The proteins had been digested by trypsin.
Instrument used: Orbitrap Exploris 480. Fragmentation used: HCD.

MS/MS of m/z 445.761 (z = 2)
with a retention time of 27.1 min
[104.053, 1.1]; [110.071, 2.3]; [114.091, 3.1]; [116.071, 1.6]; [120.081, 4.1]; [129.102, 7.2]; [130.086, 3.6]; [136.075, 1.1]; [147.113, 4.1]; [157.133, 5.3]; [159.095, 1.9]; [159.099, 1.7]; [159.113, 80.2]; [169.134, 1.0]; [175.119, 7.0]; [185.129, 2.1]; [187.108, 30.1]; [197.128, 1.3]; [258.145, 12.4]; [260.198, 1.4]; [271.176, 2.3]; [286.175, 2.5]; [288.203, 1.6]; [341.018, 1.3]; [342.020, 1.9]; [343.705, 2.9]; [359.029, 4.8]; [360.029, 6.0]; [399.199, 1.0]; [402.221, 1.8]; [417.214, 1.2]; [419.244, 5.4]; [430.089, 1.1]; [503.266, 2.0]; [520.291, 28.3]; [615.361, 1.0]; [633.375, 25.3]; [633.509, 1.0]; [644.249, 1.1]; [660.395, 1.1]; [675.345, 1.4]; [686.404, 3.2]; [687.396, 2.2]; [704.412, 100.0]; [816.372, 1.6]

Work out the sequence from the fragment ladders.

The precursor has m/z 445.761 and charge 2+, which gives a neutral mass of 889.507 Da.

Start at 19.018 (water plus a proton) and follow the y series from the C-terminus:
y1 175.119: +156.101 = R
y2 288.203: +113.084 = L/I
y3 419.244: +131.041 = M
y4 520.291: +101.047 = T
y5 633.375: +113.084 = L/I
y6 704.412: +71.037 = A
Last y -> MH+ (whole peptide): 186.10 = perhaps S + V (order unknown)

We read the b series from the N-terminus, starting from a proton (1.007):
b2 187.108: +186.101 = perhaps S + V (order unknown)
b3 258.145: +71.037 = A

These steps get as far as <gap 186.101>ALTMLR, leaving the gaps open. Any L could be I.

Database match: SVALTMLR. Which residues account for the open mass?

186.101: SV, 186.100 by calculation
Total: 889.506 Da calculated, 889.507 Da from the precursor.

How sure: very high, 99%
Annotation: immonium M at 104.053, int AL-CO at 157.133, a2 at 159.113, y1 at 175.119, int AL at 185.129, b2 at 187.108, b3 at 258.145, y2-NH3 at 271.176, int ALT at 286.175, y2 at 288.203, y6-H2O^2 at 343.705, y3-NH3 at 402.221, int ALTM at 417.214, y3 at 419.244, y4-NH3 at 503.266, y4 at 520.291, y5-H2O at 615.361, y5 at 633.375, y6-H2O at 686.404, y6 at 704.412